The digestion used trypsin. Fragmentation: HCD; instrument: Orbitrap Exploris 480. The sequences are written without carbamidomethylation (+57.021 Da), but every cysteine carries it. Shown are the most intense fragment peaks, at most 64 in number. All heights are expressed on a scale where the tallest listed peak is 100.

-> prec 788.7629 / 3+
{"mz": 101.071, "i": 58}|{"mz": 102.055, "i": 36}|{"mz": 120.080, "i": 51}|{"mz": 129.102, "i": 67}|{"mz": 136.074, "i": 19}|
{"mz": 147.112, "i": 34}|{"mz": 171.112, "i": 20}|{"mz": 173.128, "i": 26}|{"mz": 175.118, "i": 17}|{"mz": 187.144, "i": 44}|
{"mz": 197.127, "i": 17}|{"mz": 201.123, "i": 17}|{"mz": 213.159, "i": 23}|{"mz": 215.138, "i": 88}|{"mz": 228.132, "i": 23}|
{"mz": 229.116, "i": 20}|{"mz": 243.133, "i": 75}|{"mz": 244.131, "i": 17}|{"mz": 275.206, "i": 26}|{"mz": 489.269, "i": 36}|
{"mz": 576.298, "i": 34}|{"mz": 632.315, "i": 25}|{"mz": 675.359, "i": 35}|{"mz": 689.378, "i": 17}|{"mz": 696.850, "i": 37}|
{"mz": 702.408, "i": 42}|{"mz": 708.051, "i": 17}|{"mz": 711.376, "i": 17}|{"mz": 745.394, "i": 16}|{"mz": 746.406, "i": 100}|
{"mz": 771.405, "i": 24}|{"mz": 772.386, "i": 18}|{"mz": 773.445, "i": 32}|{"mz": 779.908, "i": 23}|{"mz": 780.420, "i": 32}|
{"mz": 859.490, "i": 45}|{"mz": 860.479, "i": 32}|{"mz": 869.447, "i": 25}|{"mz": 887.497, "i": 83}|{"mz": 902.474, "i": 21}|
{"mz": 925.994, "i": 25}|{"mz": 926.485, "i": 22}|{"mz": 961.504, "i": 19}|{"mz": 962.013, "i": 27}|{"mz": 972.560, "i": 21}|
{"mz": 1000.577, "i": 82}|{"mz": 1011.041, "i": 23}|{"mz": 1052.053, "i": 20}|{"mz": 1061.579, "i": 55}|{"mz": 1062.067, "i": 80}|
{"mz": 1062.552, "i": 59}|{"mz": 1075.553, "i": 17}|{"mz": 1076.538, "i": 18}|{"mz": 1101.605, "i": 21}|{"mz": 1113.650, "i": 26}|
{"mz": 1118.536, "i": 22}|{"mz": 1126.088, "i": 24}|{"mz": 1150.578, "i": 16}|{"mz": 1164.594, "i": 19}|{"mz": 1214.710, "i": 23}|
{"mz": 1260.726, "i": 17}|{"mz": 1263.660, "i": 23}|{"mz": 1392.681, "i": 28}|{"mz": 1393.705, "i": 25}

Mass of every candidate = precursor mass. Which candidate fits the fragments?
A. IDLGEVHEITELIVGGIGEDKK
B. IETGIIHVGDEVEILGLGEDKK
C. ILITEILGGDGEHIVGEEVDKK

(B)
Matched fragment ions of the b and y series: 8 for A, 18 for B and 3 for C.

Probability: 0.90
Other candidates: IETGVIHVGDEIEILGLGEDKK [0.05]
Identified fragments, taking the likeliest candidate: 147.112 -> y1, 275.206 -> y2, 576.298 -> y5, 689.378 -> y6, 746.406 -> y7, 859.490 -> y8, 972.560 -> y9, 1101.605 -> y10, 869.447 -> y16++, 925.994 -> y17++, 1011.041 -> y19++, 1061.579 -> y20++, 708.051 -> y20+++, 1126.088 -> y21++, 243.133 -> b2, 1164.594 -> b11, 1263.660 -> b12, 1392.681 -> b13, 696.850 -> b13++, 129.102 -> y1-H2O, 215.138 -> a2, 228.132 -> int GLG, 102.055 -> E immonium
Probably mixed in: FSETLLNAAELITR [z=2] - 175.118 -> y1, 702.408 -> y6, 773.445 -> y7, 1000.577 -> y9, 1113.650 -> y10, 1214.710 -> y11